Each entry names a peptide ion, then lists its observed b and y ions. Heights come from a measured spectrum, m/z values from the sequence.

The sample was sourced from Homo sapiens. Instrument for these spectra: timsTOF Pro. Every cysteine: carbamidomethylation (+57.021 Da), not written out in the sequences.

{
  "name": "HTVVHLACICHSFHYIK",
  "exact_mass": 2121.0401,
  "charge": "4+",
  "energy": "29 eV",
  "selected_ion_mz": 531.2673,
  "mass_to_charge": [574.310,794.420,546.258,560.319,437.251,344.200,423.260,718.334,931.478,781.871,682.816,459.734,596.292,1091.509,260.197,338.182,379.719,707.388,687.394,239.114,287.658,516.276,843.406,850.401,602.800,1031.546,918.461,758.431,774.876],
  "i": [100,99,96,74,60,59,55,54,53,50,47,46,46,43,43,42,38,38,34,33,33,29,29,29,27,26,23,22,17],
  "label": ["b5","y6","y8^2+","y4","b4","b6^2+","y3","y11^2+","y7","b13^2+","y10^2+","b8^2+","b10^2+","y8","y2","b3","b7^2+","y5","b6","b2","b5^2+","b9^2+","y13^2+","b14^2+","y9^2+","b9","b8","b7","y12^2+"]
}

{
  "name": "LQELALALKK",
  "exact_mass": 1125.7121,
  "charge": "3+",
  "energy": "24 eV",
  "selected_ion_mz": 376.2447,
  "mass_to_charge": [322.229,459.329,388.292,275.208,242.150,371.193,484.277,286.710,572.413,643.450,555.314,756.534],
  "i": [100,99,97,85,81,71,66,58,58,52,51,50],
  "label": ["y6^2+","y4","y3","y2","b2","b3","b4","y5^2+","y5","y6","b5","y7"]
}

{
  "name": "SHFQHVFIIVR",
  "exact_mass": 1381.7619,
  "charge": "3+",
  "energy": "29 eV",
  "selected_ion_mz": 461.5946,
  "mass_to_charge": [225.098,368.680,372.167,387.271,647.424,500.225,500.355,746.492,883.551,555.298,637.284],
  "i": [100,88,70,59,50,41,39,24,19,9,8],
  "label": ["b2","b6^2+","b3","y3","y5","b4","y4","y6","y7","b9^2+","b5"]
}

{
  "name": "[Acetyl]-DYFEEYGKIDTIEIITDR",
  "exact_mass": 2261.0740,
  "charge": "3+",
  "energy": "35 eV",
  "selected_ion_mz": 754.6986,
  "mass_to_charge": [321.108,504.278,391.194,617.362,468.177,746.404,833.438,687.385,758.846,651.780,1075.563,971.494,897.960,658.875,768.917,1645.727,1316.742,430.248,702.304,823.367,859.488,290.146,597.219,960.536,1188.647,1187.526,726.262,946.346,1516.684,1074.442,936.451,1302.552,1403.600],
  "i": [100,89,73,64,46,45,42,36,36,35,35,32,30,30,30,27,25,24,24,24,24,22,20,19,19,18,16,14,12,10,4,4,4],
  "label": ["b2","y4","y3","y5","b3","y6","y14^2+","y12^2+","b12^2+","b10^2+","y9","y16^2+","y15^2+","y11^2+","y13^2+","b13","y11","y7^2+","b11^2+","b13^2+","y7","y2","b4","y8","y10","b9","b5","b7","b12","b8","b15^2+","b10","b11"]
}

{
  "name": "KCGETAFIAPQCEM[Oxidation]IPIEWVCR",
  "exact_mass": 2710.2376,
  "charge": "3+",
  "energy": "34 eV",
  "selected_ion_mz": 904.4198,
  "mass_to_charge": [335.150,902.913,959.477,907.434,978.471,480.242,749.340,620.297,820.349,489.739,602.295,647.282,981.960,397.679,475.197,867.394,1032.989,794.350,746.832,818.868,1348.639,959.455,434.218,1072.561,674.823,682.310,1139.521,576.245,876.891,862.424,1363.613,1046.481,754.838,1203.583,1189.055,1508.669],
  "i": [100,91,85,74,73,72,72,69,69,59,52,49,42,42,41,41,40,39,37,36,36,35,33,32,30,29,29,29,29,27,24,22,19,19,18,18],
  "label": ["y2","y14^2+","y7","b8","b9","y7^2+","y5","y4","b14^2+","b9^2+","b11^2+","b6","b17^2+","b7^2+","b4","y13^2+","y16^2+","b7","b13^2+","y12^2+","y10","y15^2+","y3","y8","y10^2+","b12^2+","b19^2+","b5","b15^2+","y6","b12","b18^2+","y11^2+","b11","b20^2+","y11"]
}